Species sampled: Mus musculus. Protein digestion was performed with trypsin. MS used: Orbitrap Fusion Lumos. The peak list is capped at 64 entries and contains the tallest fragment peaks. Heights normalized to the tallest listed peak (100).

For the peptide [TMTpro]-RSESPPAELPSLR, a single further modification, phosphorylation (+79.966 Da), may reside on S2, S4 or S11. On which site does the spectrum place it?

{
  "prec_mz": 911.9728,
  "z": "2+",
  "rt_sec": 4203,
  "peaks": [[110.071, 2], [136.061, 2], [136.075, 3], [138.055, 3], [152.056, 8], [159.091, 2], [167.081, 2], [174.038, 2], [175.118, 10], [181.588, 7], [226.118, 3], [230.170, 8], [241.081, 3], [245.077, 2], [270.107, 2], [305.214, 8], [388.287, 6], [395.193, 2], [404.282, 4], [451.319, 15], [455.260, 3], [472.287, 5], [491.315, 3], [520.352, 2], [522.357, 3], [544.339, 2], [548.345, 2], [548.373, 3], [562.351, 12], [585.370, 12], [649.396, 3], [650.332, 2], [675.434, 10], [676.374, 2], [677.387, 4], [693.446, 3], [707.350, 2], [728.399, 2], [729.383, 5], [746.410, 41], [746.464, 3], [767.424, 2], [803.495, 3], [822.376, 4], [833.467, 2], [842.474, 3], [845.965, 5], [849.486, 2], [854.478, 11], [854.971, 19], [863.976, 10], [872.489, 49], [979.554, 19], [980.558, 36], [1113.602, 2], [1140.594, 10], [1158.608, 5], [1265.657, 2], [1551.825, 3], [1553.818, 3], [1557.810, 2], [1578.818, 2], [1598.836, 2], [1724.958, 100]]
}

Answer: S4 ([TMTpro]-RSES[Phospho]PPAELPSLR). Checked against b_2 at 548.345 and b_3 at 677.387: S4 fits, no fit for S2. There is a fit between y_4 at 472.287, y_5 at 585.370 and y_9 at 979.554 and S4, and none between y_4 at 472.287, y_5 at 585.370 and y_9 at 979.554 and S11.

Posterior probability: 0.99
Peak assignments: 175.12: y_1; 472.29: y_4; 585.37: y_5; 979.55: y_9; 548.35: b_2; 677.39: b_3; 455.26: y_4-NH3; 746.41: b_4-H3PO4; 1140.59: b_8-H3PO4; 520.35: a_2; 649.40: a_3; 395.19: internal PPAE; 305.21: intact tag